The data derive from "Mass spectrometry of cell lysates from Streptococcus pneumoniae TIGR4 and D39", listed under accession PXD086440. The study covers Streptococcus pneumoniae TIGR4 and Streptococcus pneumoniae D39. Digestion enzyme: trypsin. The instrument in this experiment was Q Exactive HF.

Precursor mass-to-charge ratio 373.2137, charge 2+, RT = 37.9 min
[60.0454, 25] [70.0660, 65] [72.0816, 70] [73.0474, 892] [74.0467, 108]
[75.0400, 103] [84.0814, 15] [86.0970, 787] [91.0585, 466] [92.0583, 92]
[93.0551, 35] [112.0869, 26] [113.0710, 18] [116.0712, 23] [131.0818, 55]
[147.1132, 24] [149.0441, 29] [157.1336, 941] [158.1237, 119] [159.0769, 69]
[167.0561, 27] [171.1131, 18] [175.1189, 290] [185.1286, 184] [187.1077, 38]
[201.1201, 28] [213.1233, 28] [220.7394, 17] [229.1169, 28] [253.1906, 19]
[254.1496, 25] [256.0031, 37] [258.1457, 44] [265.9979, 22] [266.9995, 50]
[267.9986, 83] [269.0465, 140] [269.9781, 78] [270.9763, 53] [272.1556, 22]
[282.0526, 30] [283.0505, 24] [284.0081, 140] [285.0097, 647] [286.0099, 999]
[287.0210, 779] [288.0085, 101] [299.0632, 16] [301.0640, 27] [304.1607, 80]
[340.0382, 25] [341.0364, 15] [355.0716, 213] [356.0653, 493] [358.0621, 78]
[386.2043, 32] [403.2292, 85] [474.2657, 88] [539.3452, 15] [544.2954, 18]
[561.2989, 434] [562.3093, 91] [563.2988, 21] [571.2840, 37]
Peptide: ALSAVER
How sure: 0.99
Alternatives: none found
Formula: C31H56N10O11 | Theoretical neutral mass: 744.4130 Da | Mass error: -0.2 ppm | Bonds covered: 5 of 6 | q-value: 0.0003 | Source protein: NADP-dependent glyceraldehyde-3-phosphate dehydrogenase (gapN, A0A0H2UQ00) | Location: 57-63
Labelled peaks: Imm-S 60.05 | Imm-V 72.08 | Imm-L/I 86.10 | Imm-R-NH3 112.09 | a2 157.13 | y1 175.12 | b2 185.13 | b3-H2O 254.15 | internal SAV 258.15 | y2 304.16 | y3-NH3 386.20 | y3 403.23 | y4 474.27 | y5 561.30